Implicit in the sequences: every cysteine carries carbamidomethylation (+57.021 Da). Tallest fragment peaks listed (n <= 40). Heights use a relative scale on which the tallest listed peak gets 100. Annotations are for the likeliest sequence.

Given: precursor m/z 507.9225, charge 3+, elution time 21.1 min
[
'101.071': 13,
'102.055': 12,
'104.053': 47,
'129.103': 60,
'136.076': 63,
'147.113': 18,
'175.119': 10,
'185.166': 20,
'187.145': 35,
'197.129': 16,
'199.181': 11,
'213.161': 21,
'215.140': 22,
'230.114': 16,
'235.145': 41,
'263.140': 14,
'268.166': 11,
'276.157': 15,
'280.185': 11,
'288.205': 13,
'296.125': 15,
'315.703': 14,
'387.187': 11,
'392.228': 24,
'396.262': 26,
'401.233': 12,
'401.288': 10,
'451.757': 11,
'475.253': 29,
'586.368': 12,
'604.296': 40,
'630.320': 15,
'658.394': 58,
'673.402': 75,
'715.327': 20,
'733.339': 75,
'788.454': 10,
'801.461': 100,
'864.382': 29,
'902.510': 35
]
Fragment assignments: Q immonium at 101.071; E immonium at 102.055; M immonium at 104.053; y1-H2O at 129.103; Y immonium at 136.076; y1 at 147.113; PV internal at 197.129; a2 at 235.145; b2 at 263.140; PVA internal at 268.166; y2 at 276.157; y3-NH3 at 387.187; KPVA internal at 396.262; y4 at 475.253; y5 at 604.296; y11²⁺ at 630.320; b6 at 658.394; y6-H2O at 715.327; y6 at 733.339; y7 at 864.382
Peptide: YVKPVAMEEAQEK
Confidence in the match: very high
PTMs: none | Elemental formula: C67H108N16O22S | Monoisotopic mass: 1520.7545 Da | Precursor mass error: -5.8 ppm | Bonds covered: 7 of 12 | Measured neutral mass: 1520.746 Da

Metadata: Species of origin: Homo sapiens. Frag. method: HCD.